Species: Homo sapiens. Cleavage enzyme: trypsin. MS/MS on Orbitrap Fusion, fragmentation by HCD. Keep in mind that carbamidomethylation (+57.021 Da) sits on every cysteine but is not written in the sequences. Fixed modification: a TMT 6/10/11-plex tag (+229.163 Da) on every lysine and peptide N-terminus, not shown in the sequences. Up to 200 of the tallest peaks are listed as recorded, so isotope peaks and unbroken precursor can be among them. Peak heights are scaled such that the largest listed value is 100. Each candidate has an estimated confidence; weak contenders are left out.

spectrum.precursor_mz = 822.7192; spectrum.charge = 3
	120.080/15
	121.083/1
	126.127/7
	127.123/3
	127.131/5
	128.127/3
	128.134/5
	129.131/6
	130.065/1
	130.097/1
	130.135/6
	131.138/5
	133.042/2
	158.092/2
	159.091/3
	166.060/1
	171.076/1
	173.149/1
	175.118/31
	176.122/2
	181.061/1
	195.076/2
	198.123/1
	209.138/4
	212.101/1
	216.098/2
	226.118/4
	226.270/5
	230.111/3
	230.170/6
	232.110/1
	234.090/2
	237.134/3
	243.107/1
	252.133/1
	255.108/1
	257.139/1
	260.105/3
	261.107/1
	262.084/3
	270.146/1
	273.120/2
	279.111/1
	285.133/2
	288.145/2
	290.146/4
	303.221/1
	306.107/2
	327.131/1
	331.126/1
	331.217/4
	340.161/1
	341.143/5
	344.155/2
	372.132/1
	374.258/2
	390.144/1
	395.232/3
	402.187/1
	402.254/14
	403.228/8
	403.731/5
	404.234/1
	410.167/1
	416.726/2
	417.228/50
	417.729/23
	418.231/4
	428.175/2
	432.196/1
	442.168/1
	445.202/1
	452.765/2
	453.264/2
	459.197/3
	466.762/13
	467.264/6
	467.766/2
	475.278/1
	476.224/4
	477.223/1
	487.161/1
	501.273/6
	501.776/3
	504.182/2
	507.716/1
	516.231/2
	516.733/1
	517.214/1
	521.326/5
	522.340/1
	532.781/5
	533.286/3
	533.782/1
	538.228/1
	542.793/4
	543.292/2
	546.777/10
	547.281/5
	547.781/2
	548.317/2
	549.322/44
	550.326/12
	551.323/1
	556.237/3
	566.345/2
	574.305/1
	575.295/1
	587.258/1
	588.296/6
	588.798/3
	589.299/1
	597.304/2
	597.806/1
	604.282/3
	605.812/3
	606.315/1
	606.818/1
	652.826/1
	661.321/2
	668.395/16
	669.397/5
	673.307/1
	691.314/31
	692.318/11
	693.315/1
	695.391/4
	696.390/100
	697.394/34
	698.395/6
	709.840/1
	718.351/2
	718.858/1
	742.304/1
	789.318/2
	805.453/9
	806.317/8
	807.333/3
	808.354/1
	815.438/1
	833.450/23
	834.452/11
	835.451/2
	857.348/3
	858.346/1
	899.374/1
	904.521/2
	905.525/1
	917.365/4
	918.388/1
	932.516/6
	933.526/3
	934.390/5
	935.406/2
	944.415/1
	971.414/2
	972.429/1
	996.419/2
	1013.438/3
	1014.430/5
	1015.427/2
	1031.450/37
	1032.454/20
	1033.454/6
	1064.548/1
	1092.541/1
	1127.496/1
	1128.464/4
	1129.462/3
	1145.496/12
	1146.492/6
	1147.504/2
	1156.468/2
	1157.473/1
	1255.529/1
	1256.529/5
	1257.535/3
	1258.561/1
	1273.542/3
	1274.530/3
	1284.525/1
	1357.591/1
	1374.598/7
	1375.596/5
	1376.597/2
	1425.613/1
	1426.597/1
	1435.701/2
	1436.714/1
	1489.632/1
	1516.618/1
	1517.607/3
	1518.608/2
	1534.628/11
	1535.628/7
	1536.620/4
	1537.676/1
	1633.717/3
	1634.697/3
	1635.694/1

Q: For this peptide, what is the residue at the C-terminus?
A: Arginine, i.e. R.

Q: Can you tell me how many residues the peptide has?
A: Its length is 18 residues.

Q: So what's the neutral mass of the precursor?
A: In daltons, 2465.136, from (m/z − 1.00728) × 3.

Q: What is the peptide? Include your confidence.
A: TAFFHVCTQNPQDSQWDR
ID confidence: 99%
Close rivals: n/a

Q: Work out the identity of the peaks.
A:
696.390  b4
417.228  b5²⁺
549.322  b3
1031.450  y8
697.394  b4 isotope
691.314  y5
175.118  y1
417.729  b5²⁺ isotope
833.450  b5
1032.454  y8 isotope
668.395  a4
120.080  immonium F
402.254  b2
466.762  b6²⁺
1145.496  y9
550.326  b3 isotope
1534.628  y12
692.318  y5 isotope
834.452  b5 isotope
546.777  b7²⁺
805.453  a5
1535.628  y12 isotope
126.127  tag reporter
1374.598  y11
588.296  b8-H2O²⁺
1146.492  y9 isotope
698.395  b4 2nd isotope
130.135  tag reporter
932.516  b6
230.170  tag ion
467.264  b6²⁺ isotope
1033.454  y8 2nd isotope
129.131  tag reporter
1014.430  y8-NH3
131.138  tag reporter
341.143  int(PQD)
547.281  b7²⁺ isotope
127.131  tag reporter
669.397  a4 isotope
1256.529  y10-NH3
128.134  tag reporter
934.390  y7
521.326  a3
1375.596  y11 isotope
331.217  b1
1128.464  y9-NH3
476.224  y3
290.146  y2
418.231  b5²⁺ 2nd isotope
209.138  int(HV-CO)
1536.620  y12 2nd isotope
226.118  int(PQ)
917.365  y7-NH3
260.105  int(VC)
588.798  b8-H2O²⁺ isotope
556.237  int(PQDSQ)
237.134  int(HV)
1273.542  y10
127.123  tag reporter
933.526  b6 isotope
1257.535  y10-NH3 isotope
604.282  y4
1517.607  y12-NH3
459.197  y3-NH3
159.091  immonium W
262.084  int(CT)
128.127  tag reporter
230.111  int(TQ)
1129.462  y9-NH3 isotope
1013.438  y8-H2O
516.231  y8²⁺
1518.608  y12-NH3 isotope
1015.427  y8-NH3 isotope
597.304  b8²⁺
374.258  a2
718.351  b10²⁺
428.175  int(PQDS)
234.090  int(CT-CO)
176.122  y1 isotope
273.120  y2-NH3
1376.597  y11 2nd isotope
835.451  b5 2nd isotope
547.781  b7²⁺ 2nd isotope
1435.701  b10
285.133  int(FH)
133.042  immonium C(cam)
158.092  y1-NH3
1147.504  y9 2nd isotope
344.155  int(TQN)
904.521  a6
789.318  y6-NH3
504.182  int(CTQN)
216.098  int(SQ)
467.766  b6²⁺ 2nd isotope
587.258  y4-NH3
303.221  a1
673.307  y5-H2O
1436.714  b10 isotope
1092.541  b7
693.315  y5 2nd isotope
243.107  int(QN)
718.858  b10²⁺ isotope
121.083  immonium F isotope
198.123  int(PQ-CO)
257.139  int(FH-CO)
390.144  int(CTQ)
516.733  y8²⁺ isotope
232.110  int(VC-CO)
1516.618  y12-H2O
815.438  b5-H2O
1064.548  a7
331.126  int(QDS)
589.299  b8-H2O²⁺ 2nd isotope
212.101  int(NP)
372.132  int(CTQ-H2O)
340.161  int(QNP)
477.223  y3 isotope
597.806  b8²⁺ isotope
905.525  a6 isotope
507.716  y8-NH3²⁺
808.354  y13-H2O²⁺
709.840  b10-NH3²⁺
261.107  int(VC) isotope

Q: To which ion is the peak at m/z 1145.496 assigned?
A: m/z 1145.496 is due to y9, that is, the last 9 residues (NPQDSQWDR), charge 1+.

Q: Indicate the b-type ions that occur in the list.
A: b1, b2, b3, b4, b5, b6, b7, b8 and b10.